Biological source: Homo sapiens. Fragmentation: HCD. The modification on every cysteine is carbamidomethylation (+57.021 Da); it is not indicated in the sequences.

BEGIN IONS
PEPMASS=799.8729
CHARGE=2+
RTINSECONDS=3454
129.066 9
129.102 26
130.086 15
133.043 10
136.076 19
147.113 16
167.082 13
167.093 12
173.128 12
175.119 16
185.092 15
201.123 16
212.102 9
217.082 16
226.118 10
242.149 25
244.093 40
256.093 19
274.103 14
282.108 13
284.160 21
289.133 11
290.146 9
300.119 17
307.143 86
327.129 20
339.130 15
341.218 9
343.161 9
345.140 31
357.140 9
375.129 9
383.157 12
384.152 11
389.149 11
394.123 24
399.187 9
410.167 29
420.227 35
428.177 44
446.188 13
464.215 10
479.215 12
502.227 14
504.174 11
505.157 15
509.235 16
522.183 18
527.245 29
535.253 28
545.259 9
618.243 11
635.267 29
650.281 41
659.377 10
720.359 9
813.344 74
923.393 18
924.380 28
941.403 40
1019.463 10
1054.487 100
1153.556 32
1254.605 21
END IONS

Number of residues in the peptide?
Length: 14 residues.

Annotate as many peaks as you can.
147.113 y(1)+; 307.143 y(2)+; 420.227 y(3)+; 535.253 y(4)+; 650.281 y(5)+; 813.344 y(6)+; 941.403 y(7)+; 1054.487 y(8)+; 1153.556 y(9)+; 1254.605 y(10)+; 129.066 b(2)+; 244.093 b(3)+; 345.140 b(4)+; 446.188 b(5)+; 545.259 b(6)+; 129.102 y(1)-H2O+; 130.086 y(1)-NH3+; 289.133 y(2)-H2O+; 923.393 y(7)-H2O+; 924.380 y(7)-NH3+; 327.129 b(4)-H2O+; 428.177 b(5)-H2O+; 527.245 b(6)-H2O+; 173.128 int TV-CO; 201.123 int TV; 217.082 int DT; 242.149 int LQ; 256.093 int GDT-H2O; 274.103 int GDT; 341.218 int VLQ; 389.149 int DIC; 394.123 int YDD; 504.174 int DDIC; 522.183 int QYDD; 133.043 Imm-C(cam); 136.076 Imm-Y

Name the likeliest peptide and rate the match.
AGDTTVLQYDDICK
How sure: very high, 99%